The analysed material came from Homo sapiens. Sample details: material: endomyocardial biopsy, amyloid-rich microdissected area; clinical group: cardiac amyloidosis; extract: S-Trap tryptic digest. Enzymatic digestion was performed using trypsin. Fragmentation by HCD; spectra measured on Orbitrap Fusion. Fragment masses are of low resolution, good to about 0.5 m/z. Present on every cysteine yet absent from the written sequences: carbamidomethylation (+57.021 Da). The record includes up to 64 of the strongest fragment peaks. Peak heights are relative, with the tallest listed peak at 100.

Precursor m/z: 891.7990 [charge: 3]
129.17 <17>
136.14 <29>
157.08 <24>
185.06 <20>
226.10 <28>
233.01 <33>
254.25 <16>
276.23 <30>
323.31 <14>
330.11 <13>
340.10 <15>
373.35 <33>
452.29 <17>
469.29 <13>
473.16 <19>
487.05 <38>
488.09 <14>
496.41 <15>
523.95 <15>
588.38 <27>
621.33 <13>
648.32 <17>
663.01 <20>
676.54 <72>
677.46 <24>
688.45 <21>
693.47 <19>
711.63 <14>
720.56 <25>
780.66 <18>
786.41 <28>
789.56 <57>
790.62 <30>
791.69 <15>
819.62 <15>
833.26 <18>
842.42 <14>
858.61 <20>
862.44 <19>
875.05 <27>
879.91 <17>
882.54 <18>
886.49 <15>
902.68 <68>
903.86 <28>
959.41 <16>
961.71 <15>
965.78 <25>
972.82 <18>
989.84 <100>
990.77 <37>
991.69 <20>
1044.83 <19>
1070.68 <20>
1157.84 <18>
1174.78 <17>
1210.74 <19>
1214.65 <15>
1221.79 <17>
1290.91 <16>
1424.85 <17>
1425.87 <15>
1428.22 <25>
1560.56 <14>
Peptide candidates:
* RYTIAALLSPYSYS[Formyl]TTAVVTNPKE - about even, 45%
* RYTIAALLSPYSYST[Formyl]TAVVTNPKE - less likely, 20%
* RYTIAALLSPYSYSTT[Formyl]AVVTNPKE - less likely, 15%
* RYTIAALLSPYS[Formyl]YSTTAVVTNPKE - less likely, 10%
Too few site-determining ions to place the modification firmly.
Protein match: Transthyretin (TTR, P02766); Position in protein: 124-147; Protein's organism: Homo sapiens
Fragment matches for the first candidate: y2 +KE = 276.23, y3 +P = 373.35, y5 +TN = 588.38, y11 = 1174.78, y13 +SY = 1424.85, y16++ +SPY = 886.49, y20++ = 1070.68, b6 = 676.54, b7 +L = 789.56, b8 +L = 902.68, b9 +S = 989.84, b15++ = 858.61, y4-H2O = 469.29, a1 = 129.17, a9 = 961.71, a11 = 1221.79, immonium Y = 136.14, b6 isotope = 677.46, b7 isotope = 790.62, b8 isotope = 903.86, b9 isotope = 990.77, y13 isotope = 1425.87